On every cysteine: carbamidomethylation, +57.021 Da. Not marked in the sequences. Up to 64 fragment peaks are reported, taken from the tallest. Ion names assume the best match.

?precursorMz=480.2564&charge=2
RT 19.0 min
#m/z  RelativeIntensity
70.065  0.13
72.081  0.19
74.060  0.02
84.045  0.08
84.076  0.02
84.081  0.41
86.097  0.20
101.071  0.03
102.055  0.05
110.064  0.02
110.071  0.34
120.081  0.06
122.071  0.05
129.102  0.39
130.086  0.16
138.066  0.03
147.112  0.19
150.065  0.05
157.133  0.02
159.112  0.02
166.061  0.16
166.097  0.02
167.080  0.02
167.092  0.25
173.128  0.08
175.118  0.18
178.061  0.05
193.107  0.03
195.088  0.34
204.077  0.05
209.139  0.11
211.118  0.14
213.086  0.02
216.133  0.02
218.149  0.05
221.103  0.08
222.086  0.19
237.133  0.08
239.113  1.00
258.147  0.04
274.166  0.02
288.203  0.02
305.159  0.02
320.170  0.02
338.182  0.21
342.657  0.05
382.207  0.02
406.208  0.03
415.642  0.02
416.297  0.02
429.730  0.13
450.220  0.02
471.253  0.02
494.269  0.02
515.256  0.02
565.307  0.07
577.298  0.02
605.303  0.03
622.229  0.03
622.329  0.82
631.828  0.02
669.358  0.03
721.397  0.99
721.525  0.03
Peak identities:
y1: 175.12
y4: 494.27
y5: 565.31
y6: 622.33
y7: 721.40
y8(2+): 429.73
b2: 239.11
b3: 338.18
y2-NH3: 305.16
y3-NH3: 406.21
y6-NH3: 605.30
b2-H2O: 221.10
b3-H2O: 320.17
a1: 74.06
a2: 211.12
precursor-H2O(2+): 471.25
int(HV-CO): 209.14
int(HV): 237.13
immonium V: 72.08
immonium H: 110.07
immonium F: 120.08
Likeliest peptide: THVGAATFR
Estimated probability: 99%
Mods: none
Precursor mass error: -0.2 ppm
Cleavages seen: 6 of 8
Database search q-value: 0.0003
Neutral mass: 958.498 Da

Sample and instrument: The sample was prepared from Mytilus edulis. The protein sample was treated with trypsin for digestion. The data come from Q Exactive.